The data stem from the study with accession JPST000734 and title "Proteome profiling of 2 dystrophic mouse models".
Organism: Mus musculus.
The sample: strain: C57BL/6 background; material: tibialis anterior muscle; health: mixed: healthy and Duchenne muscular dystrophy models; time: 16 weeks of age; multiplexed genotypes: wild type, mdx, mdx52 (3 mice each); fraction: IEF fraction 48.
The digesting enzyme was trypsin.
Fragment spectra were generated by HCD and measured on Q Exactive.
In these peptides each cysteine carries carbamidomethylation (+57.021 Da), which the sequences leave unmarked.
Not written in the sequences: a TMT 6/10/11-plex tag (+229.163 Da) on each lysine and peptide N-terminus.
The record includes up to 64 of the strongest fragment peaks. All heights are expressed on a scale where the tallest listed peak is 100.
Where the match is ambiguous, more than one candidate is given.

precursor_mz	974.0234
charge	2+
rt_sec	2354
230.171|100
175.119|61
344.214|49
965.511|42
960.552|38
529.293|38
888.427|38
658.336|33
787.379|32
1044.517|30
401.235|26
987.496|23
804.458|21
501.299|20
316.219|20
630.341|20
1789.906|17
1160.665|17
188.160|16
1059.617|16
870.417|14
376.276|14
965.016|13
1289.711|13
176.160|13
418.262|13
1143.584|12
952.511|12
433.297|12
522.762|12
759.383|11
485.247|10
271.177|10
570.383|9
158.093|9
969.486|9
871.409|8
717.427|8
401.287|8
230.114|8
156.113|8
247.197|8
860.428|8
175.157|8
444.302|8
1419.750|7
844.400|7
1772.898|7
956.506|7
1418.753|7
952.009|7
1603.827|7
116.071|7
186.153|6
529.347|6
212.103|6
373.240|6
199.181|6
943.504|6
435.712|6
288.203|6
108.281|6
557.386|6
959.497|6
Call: NGQEETVGVSSTQLIR (99%)
Calculated monoisotopic mass: 1946.0272 Da
Bond coverage: 14 of 15
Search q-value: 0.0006
Explained peaks: 158.093 = y1-NH3, 175.119 = y1, 212.103 = internal TQ-H2O, 230.114 = internal TQ, 230.171 = whole tag, 271.177 = y2-NH3, 288.203 = y2, 316.219 = a1, 344.214 = b1, 373.240 = a2, 401.235 = b2, 401.287 = y3, 501.299 = a3, 529.293 = b3, 529.347 = y4, 630.341 = a4, 658.336 = b4, 717.427 = y6, 759.383 = a5, 787.379 = b5, 804.458 = y7, 860.428 = a6, 870.417 = b6-H2O, 871.409 = b6-NH3, 888.427 = b6, 959.497 = a7, 960.552 = y9, 965.016 = precursor-H2O²⁺, 965.511 = precursor-NH3²⁺, 969.486 = b7-H2O, 987.496 = b7, 1044.517 = b8, 1059.617 = y10, 1143.584 = b9, 1160.665 = y11, 1289.711 = y12, 1418.753 = y13, 1419.750 = y13 13C, 1603.827 = y15